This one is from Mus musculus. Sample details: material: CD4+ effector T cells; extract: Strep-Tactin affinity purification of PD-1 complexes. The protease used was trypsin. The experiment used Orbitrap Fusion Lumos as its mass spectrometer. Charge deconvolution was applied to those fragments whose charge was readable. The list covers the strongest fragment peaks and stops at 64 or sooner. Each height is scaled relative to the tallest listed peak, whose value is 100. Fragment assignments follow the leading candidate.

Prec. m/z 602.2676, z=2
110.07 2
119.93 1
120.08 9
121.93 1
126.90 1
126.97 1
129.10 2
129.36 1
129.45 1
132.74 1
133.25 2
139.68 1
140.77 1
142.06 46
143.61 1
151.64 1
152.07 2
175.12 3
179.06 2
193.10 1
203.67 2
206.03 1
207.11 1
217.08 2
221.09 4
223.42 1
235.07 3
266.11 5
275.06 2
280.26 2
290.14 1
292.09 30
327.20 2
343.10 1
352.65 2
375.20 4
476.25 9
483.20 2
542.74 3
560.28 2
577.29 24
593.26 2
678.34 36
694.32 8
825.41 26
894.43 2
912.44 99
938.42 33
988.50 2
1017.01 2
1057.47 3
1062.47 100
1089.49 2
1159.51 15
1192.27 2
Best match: no confident match